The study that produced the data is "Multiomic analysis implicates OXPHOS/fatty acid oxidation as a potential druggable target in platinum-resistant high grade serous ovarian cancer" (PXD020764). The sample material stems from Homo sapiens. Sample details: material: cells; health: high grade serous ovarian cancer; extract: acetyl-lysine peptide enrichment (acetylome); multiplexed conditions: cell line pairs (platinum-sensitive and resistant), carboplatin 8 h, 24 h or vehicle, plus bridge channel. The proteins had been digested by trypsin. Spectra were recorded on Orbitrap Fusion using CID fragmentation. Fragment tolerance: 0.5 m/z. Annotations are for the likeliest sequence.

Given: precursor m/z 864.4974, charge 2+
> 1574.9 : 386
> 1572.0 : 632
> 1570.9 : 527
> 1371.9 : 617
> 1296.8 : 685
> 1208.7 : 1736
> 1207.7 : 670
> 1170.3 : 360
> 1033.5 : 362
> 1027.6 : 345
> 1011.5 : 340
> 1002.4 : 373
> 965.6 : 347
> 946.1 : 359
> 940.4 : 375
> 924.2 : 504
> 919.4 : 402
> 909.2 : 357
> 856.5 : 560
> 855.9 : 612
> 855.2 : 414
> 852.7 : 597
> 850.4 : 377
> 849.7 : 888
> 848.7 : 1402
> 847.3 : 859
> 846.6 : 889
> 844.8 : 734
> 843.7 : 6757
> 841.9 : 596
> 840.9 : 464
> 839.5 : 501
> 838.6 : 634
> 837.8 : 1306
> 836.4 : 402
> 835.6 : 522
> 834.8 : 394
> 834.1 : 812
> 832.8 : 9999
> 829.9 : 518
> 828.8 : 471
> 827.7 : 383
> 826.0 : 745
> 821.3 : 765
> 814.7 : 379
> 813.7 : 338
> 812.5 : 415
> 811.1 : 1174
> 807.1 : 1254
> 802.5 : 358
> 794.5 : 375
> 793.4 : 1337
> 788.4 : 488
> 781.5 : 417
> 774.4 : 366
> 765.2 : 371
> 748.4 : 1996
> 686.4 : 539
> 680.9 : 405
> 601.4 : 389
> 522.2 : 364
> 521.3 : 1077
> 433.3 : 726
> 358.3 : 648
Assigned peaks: y(2) = 433.3, b(2) = 521.3, b(2) M+1 = 522.2, b(3)-NH3 = 601.4, b(4) = 788.4, y(5) = 793.4, y(5) M+1 = 794.5, y(8) = 1207.7
Match: (+229.16)-QYPK(+42.01)FNFVGK(+229.16) 90%
Modifications: a TMT 6/10/11-plex tag on the N-terminus, acetylation on K4 and a TMT 6/10/11-plex tag on K10
Molecular formula: C78[13C]8H128N16[15N]2O19
Calculated mass: 1726.9812 Da
Precursor error: -0.6 ppm
Bonds covered: 4 of 9
Measured neutral mass: 1726.980 Da
Residues whose order the peaks leave open: Q1-Y2, P3-K4, N6-V8, G9-K10